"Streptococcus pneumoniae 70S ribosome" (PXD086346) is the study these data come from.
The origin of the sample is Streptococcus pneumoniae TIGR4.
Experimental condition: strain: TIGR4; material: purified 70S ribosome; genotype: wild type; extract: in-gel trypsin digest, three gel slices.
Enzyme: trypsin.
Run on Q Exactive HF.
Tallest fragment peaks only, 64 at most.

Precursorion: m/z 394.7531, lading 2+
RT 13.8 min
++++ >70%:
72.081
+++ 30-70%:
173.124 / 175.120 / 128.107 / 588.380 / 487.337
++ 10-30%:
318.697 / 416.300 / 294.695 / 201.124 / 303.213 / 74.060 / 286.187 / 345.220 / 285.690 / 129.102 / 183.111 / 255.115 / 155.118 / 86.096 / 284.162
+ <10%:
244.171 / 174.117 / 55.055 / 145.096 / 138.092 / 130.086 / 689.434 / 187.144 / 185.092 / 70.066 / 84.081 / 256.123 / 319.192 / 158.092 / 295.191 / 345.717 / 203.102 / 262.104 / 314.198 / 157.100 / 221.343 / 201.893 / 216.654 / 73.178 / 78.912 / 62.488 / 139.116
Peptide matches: {"VTTAIKR": "very strong"}
PTMs: none
Elemental formula: C34H65N11O10
Cleavages seen: 6 of 6
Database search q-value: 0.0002
Source protein: Small ribosomal subunit protein bS18 (rpsR, P66472)
Protein positions: 60-66
Observed mass: 787.492 Da
Order not fixed by the main ion series: none
Annotated peaks: 72.081 V immonium; 175.120 y1; 588.380 y5; 487.337 y4; 416.300 y3; 294.695 y5++; 201.124 b2; 303.213 y2; 74.060 T immonium; 286.187 y2-NH3; 345.220 y6++; 285.690 y5-H2O++; 183.111 b2-H2O; 86.096 L/I immonium; 284.162 b3-H2O; 244.171 y4++; 689.434 y6; 185.092 internal TT-H2O; 84.081 K-NH3 immonium; 158.092 y1-NH3; 203.102 internal TT